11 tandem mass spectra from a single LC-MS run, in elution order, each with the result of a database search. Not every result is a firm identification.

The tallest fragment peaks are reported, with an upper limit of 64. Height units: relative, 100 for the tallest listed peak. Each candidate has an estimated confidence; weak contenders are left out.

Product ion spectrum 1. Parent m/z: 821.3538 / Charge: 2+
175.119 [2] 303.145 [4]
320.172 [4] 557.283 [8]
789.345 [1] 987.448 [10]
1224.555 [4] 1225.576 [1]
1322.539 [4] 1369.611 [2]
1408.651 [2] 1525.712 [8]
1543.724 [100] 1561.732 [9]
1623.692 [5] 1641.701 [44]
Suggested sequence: YRPAS[Phospho]PTSGGPGGSDR
Match probability: 0.90
Peak identities:
175.119 y1
789.345 y9
987.448 y11
1322.539 y14
320.172 b2
1224.555 y14-H3PO4
303.145 b2-NH3
557.283 b5-H3PO4
1369.611 b15-H3PO4
1641.701 precursor

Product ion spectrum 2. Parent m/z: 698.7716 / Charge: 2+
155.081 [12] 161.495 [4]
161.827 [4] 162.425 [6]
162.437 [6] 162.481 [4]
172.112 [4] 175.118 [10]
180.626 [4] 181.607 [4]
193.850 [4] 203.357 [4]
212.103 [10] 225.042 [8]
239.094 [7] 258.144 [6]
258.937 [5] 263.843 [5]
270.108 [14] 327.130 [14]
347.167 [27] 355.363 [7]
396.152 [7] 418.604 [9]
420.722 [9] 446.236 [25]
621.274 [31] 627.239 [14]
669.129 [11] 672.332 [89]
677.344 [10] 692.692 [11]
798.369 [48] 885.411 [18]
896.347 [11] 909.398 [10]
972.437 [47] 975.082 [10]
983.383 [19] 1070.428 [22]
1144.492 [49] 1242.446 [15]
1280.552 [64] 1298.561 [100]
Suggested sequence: GPGDSSGS[Phospho]PEVGDR
Match probability: 0.99
Peak identities:
175.118 y1
347.167 y3
446.236 y4
672.332 y6
896.347 y8
983.383 y9
155.081 b2
212.103 b3
327.130 b4
798.369 y8-H3PO4
885.411 y9-H3PO4
972.437 y10-H3PO4
1144.492 y12-H3PO4
621.274 y13-H3PO4(2+)
396.152 b5-H2O
627.239 b8-H3PO4
270.108 int. PGD

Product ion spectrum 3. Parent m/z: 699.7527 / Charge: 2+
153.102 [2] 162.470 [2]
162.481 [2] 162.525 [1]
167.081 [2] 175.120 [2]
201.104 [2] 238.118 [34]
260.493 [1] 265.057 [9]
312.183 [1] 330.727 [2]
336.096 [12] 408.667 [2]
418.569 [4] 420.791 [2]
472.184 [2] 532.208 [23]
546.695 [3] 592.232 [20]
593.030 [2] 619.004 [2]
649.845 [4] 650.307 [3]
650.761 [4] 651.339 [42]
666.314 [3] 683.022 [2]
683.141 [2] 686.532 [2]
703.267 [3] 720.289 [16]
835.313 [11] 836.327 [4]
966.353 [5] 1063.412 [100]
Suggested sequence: S[Phospho]PAPMDQPC[Carbamidomethyl]C[Carbamidomethyl]R
Match probability: 0.99
Peak identities:
175.120 y1
592.232 y4
720.289 y5
835.313 y6
966.353 y7
1063.412 y8
532.208 y8(2+)
265.057 b2
336.096 b3
703.267 y5-NH3
167.081 b2-H3PO4
238.118 b3-H3PO4
650.761 precursor-H3PO4(2+)
472.184 int. PMDQ

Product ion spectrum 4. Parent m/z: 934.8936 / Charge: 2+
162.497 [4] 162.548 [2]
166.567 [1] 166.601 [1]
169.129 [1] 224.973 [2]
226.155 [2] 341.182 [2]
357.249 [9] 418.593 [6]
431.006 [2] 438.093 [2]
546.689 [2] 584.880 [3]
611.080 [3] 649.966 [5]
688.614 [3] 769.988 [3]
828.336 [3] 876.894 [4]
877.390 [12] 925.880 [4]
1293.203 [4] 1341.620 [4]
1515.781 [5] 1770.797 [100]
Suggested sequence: KPDEISDDDDSGS[Phospho]APLK
Match probability: 0.25
Other possibilities: KPDEISDDDDS[Phospho]GSAPLK 0.20; KPDEIS[Phospho]DDDDSGSAPLK 0.15
Same sequence; the site is what is uncertain.
Peak identities (top candidate):
357.249 y3
226.155 b2
341.182 b3
925.880 precursor-H2O(2+)

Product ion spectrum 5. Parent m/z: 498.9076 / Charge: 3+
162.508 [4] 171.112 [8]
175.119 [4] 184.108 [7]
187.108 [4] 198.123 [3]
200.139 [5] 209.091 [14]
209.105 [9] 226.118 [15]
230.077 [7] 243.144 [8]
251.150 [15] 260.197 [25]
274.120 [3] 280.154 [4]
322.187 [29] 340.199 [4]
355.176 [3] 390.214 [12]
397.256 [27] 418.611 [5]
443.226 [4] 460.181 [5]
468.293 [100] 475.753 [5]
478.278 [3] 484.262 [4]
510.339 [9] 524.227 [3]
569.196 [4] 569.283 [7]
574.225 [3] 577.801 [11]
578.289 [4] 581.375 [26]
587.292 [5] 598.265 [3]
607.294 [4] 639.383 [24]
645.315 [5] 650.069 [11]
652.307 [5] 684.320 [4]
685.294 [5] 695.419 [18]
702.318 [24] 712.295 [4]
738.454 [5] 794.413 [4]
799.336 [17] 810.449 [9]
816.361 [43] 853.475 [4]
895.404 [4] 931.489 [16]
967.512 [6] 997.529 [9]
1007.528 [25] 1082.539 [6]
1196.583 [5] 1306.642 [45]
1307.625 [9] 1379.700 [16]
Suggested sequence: NKFGS[Phospho]ADNIAHLK
Match probability: 0.99
Peak identities:
260.197 y2
397.256 y3
468.293 y4
581.375 y5
695.419 y6
810.449 y7
243.144 b2
390.214 b3
475.753 y9-H3PO4(2+)
1007.528 y10-H3PO4
577.801 y11-H3PO4(2+)
226.118 b2-NH3
587.292 b6-H3PO4
702.318 b7-H3PO4
816.361 b8-H3PO4
209.105 int. AH
230.077 int. DN
251.150 int. HL
322.187 int. IAH
Probably co-isolated: AVQNDGGDVELHLK (3+), giving b2 171.112, y4 510.339, y5 639.383, y6 738.454, y7 853.475, y11 1196.583

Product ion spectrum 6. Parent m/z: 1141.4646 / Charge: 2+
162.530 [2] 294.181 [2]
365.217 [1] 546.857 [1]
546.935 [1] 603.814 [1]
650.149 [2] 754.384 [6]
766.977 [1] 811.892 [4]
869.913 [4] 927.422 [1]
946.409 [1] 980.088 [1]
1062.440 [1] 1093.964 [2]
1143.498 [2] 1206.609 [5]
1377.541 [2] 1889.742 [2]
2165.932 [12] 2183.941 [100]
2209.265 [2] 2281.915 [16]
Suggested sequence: S[Phospho]FDDDDSVDGSRPSSAQAAFK
Match probability: 0.90
Peak identities:
294.181 y2
365.217 y3
1206.609 y12
603.814 y12(2+)
754.384 y15(2+)
811.892 y16(2+)
2281.915 precursor

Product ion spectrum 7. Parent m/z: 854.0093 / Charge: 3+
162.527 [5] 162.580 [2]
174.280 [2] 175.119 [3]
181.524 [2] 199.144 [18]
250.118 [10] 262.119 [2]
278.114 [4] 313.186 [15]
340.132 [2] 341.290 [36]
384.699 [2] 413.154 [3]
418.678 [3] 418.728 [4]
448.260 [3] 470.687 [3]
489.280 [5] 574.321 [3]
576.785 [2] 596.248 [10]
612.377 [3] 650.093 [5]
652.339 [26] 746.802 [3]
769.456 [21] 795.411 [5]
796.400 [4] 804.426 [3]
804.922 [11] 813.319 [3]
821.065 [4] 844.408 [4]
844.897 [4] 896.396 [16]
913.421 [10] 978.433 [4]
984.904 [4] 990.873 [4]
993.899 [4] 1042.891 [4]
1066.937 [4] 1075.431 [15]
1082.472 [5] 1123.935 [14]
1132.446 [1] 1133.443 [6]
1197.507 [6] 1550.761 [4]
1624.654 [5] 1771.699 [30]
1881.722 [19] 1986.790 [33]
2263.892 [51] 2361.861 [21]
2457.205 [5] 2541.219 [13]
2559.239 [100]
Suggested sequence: VVNYSQFNES[Phospho]DDADEDYGREK
Match probability: 0.95
Other possibilities: VVNYS[Phospho]QFNESDDADEDYGREK 0.05
Same sequence; the site is what is uncertain.
Peak identities (top candidate):
489.280 y4
652.339 y5
896.396 y7
1082.472 y9
1197.507 y10
1042.891 y17(2+)
2361.861 y19
199.144 b2
313.186 b3
1624.654 y14-H3PO4
1771.699 y15-H3PO4
990.873 y16-NH3(2+)
1986.790 y17-H3PO4
993.899 y17-H3PO4(2+)
1075.431 y18-H3PO4(2+)
2263.892 y19-H3PO4
1132.446 y19-H3PO4(2+)
250.118 int. NY-CO
262.119 int. FN
278.114 int. NY

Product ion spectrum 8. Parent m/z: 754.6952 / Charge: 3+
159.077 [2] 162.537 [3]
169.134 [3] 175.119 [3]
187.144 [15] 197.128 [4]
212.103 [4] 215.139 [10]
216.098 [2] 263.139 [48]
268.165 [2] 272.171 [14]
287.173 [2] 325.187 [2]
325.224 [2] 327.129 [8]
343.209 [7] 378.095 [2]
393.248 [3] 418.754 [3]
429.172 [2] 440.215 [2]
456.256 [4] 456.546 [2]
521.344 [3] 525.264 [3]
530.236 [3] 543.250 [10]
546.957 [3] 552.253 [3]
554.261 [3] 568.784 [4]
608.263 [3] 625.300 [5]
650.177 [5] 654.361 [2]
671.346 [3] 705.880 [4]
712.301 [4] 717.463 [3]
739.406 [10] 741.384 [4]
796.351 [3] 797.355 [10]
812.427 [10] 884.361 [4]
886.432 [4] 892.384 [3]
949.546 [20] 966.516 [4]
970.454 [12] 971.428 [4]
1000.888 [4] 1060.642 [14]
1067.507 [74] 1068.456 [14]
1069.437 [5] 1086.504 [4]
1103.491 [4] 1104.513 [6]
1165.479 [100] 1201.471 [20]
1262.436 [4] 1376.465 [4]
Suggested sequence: SAGVGQQLALTAPPSSSSS[Phospho]PSPR
Match probability: 0.55
Other possibilities: SAGVGQQLALTAPPSSSS[Phospho]SPSPR 0.20; SAGVGQQLALTAPPSSS[Phospho]SSPSPR 0.10; SAGVGQQLALTAPPSS[Phospho]SSSPSPR 0.05
Same sequence; the site is what is uncertain.
Peak identities (top candidate):
175.119 y1
272.171 y2
456.256 y4
884.361 y8
1165.479 y11
159.077 b2
216.098 b3
741.384 b8
812.427 b9
263.139 y5-H3PO4(2+)
970.454 y10-H3PO4
1067.507 y11-H3PO4
187.144 int. LT-CO
197.128 int. LT-H2O
215.139 int. LT

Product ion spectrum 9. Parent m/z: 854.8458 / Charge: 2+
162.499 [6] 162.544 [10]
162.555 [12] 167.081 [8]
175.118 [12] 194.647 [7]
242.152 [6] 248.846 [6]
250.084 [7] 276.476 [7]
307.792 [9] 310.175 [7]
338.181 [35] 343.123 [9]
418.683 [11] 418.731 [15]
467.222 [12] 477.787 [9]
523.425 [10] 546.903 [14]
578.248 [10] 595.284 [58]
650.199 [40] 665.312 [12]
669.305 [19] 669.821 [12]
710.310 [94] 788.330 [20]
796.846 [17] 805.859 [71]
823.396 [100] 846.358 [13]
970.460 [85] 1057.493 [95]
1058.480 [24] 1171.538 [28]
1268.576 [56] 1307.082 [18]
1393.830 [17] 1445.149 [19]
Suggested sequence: GSES[Phospho]PNSFLDQEYR
Match probability: 0.98
Peak identities:
175.118 y1
338.181 y2
467.222 y3
595.284 y4
710.310 y5
823.396 y6
970.460 y7
1057.493 y8
1171.538 y9
1268.576 y10
578.248 y4-NH3
669.305 y11-H3PO4(2+)
343.123 b4-H3PO4
805.859 precursor-H3PO4(2+)

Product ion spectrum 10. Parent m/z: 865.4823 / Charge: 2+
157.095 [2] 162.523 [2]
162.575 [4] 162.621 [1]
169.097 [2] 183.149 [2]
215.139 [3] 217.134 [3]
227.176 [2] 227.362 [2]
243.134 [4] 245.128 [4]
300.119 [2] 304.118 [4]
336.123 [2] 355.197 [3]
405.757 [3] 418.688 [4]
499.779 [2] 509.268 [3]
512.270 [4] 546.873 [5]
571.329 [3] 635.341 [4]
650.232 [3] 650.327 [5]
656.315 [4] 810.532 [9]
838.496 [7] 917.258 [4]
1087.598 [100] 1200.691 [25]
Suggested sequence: LESTVLPILEAQTTSK
Match probability: 0.90
Peak identities:
635.341 y6
1087.598 y10
1200.691 y11
243.134 b2
512.270 b5-H2O
215.139 a2
227.176 int. IL

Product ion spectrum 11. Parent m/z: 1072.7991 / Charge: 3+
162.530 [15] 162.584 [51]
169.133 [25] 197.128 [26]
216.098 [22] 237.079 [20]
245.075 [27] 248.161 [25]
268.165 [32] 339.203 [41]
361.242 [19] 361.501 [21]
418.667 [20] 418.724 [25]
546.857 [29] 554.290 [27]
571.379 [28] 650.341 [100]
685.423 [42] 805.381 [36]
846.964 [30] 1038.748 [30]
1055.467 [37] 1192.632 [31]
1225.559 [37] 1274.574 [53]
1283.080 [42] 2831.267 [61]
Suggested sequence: unidentified

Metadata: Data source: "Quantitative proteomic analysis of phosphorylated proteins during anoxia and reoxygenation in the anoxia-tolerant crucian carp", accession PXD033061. This one is from Carassius carassius. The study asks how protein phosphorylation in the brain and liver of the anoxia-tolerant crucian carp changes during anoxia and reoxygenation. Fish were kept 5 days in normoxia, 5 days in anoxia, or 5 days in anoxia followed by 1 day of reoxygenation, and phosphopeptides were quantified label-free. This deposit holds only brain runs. Sample conditions: material: brain; extract: phosphopeptides (TiO2 enrichment). Cleaved with trypsin. MS/MS acquired on Q Exactive.